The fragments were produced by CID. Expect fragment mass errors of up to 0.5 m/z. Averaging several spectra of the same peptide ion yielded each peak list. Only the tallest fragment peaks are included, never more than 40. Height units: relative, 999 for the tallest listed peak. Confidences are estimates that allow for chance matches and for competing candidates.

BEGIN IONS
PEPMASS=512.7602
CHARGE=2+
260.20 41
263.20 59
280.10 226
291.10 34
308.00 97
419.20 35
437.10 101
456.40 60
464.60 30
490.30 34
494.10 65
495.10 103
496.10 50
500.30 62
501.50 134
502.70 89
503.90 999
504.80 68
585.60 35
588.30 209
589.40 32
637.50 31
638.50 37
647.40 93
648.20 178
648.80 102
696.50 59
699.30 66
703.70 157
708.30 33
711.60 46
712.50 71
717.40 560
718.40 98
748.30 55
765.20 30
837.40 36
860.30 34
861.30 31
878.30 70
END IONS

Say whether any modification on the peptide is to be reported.
Yes. Modification(s): carbamidomethylation on C1.

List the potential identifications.
C[Carbamidomethyl]FESQLLK
Reliability: 0.99
Alternative assignments: nothing close

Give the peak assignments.
260.20 = y2+; 588.30 = y5+; 717.40 = y6+; 308.00 = b2+; 437.10 = b3+; 765.20 = b6+; 878.30 = b7+; 699.30 = y6-H2O+; 419.20 = b3-H2O+; 748.30 = b6-NH3+; 860.30 = b7-H2O+; 280.10 = a2+; 503.90 = precursor-H2O++; 589.40 = y5+ isotope; 718.40 = y6+ isotope

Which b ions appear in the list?
b2, b3, b6 and b7.

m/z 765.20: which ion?
At m/z 765.20: b6+, corresponding to the first 6 residues (CFESQL), charge 1+.

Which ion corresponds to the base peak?
That peak, m/z 503.90, is precursor-H2O++: the whole peptide after loss of water.

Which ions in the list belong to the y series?
y2, y5 and y6.